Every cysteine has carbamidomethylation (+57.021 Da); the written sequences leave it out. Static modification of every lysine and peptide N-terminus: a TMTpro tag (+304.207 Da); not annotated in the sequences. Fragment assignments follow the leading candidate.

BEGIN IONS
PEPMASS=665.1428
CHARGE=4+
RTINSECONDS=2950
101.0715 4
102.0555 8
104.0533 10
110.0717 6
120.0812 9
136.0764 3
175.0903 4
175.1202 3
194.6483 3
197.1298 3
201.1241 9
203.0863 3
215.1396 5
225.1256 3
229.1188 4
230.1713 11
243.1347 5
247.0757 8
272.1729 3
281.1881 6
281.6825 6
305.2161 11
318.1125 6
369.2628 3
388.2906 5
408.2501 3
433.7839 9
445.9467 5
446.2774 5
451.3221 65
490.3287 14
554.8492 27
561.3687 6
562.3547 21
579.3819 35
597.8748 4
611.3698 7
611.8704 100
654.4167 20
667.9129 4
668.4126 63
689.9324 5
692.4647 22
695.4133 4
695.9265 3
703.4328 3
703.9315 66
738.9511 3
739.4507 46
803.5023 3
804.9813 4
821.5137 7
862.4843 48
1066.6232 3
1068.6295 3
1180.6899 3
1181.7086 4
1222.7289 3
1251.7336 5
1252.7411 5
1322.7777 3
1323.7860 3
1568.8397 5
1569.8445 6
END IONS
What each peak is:
y1 +K	451.3221
y2 +Q	579.3819
y3 +L	692.4647
y4 +E	821.5137
b1^2 +K	369.2628
b2^2 +E	433.7839
b3^2 +L	490.3287
b4^2 +E	554.8492
b5 +N	1222.7289
b5^2	611.8704
b6^2 +L	668.4126
b7^2 +A	703.9315
b8^2 +A	739.4507
b10^2 +MD	862.4843
y2-H2O	561.3687
y2-NH3	562.3547
y2-NH3^2	281.6825
y4-H2O	803.5023
b7-NH3^2	695.4133
int AM-CO	175.0903
int DL-CO	201.1241
int AM	203.0863
int EL-CO	215.1396
int EL-H2O	225.1256
int DL	229.1188
int EL	243.1347
int MD	247.0757
int AMD	318.1125
Imm-Q	101.0715
Imm-E	102.0555
Imm-M	104.0533
intact tag	305.2161
Assignment: KELENLAAMDLELQK
Reliability: secure
Close rivals: nothing close
Formula: C99[13C]21H204N22[15N]6O35S; Monoisotopic mass: 2656.5291 Da; Matched intensity: 80%; Bonds covered: 13 of 14; Order not shown by the fragments: M9-D10

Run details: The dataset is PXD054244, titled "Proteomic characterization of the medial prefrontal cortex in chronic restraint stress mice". Sample source (organism): Mus musculus. Sample conditions: material: medial prefrontal cortex. Protein digestion was performed with trypsin. The mass spectrometer used for acquisition was Orbitrap Fusion Lumos.